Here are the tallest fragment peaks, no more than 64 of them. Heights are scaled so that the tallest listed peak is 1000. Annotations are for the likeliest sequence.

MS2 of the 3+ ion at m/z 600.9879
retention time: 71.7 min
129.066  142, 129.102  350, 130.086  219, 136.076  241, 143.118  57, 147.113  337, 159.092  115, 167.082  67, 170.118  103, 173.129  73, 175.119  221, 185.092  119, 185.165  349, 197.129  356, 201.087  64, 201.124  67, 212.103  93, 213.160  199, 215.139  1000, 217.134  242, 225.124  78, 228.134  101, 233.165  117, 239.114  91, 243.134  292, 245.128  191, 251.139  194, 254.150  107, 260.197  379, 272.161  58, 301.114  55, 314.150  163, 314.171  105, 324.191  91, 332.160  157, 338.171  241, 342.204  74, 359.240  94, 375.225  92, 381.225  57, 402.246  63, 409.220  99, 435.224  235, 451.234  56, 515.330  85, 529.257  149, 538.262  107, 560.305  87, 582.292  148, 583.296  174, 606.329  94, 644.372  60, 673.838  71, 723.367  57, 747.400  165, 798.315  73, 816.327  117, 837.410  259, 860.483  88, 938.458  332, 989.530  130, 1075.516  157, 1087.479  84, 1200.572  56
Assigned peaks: {"y1-18": 129.102, "y1-17": 130.086, "Y immonium": 136.076, "y1": 147.113, "a2": 215.139, "b2-18": 225.124, "b2": 243.134, "int(LTG-18)": 254.150, "y2": 260.197, "int(LTG)": 272.161, "int(GQD)": 301.114, "b3-18": 324.191, "b3": 342.204, "y3": 375.225, "int(TGIH)": 409.220, "y10-18(2+)": 529.257, "y10(2+)": 538.262, "y5": 560.305, "y13(2+)": 673.838, "y6": 723.367, "y8": 837.410, "y9": 938.458, "y10": 1075.516}
Peptide matches:
1. EIVLTGIHTGGYGQDLK (confidence 0.99)
Observed mass: 1799.942 Da

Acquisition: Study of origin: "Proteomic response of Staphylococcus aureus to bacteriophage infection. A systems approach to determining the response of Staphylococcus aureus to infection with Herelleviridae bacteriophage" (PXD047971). Biological source: Staphylococcus aureus. Conditions of this sample: strain: SA191REV (sequence type 239); material: cells; medium: LB. Digestion was done with trypsin. Recorded on Q Exactive HF.